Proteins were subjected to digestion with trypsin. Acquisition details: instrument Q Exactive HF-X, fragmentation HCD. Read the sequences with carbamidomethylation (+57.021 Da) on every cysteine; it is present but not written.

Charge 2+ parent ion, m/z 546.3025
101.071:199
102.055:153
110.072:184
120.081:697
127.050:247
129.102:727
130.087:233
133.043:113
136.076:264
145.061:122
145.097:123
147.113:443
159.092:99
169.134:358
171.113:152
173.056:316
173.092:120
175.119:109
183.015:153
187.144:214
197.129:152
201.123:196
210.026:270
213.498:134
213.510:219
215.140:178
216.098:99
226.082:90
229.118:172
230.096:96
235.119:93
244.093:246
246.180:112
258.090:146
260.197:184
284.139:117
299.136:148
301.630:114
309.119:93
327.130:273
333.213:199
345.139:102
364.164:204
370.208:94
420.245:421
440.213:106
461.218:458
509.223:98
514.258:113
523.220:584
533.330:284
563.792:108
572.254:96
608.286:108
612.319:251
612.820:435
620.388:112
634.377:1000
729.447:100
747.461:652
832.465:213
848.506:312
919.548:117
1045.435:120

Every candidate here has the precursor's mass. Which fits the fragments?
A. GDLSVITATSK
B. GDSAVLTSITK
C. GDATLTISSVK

Candidate C: GDATLTISSVK.

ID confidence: very strong
Fragment ions: y1 at 147.113, y2 at 246.180, y3 at 333.213, y4 at 420.245, y5 at 533.330, y6 at 634.377, y7 at 747.461, y8 at 848.506, y9 at 919.548, b2 at 173.056, b3 at 244.093, b4 at 345.139, y1-H2O at 129.102, y1-NH3 at 130.087, y7-H2O at 729.447, b3-H2O at 226.082, b4-H2O at 327.130, b5-H2O at 440.213, a2 at 145.061, a3 at 216.098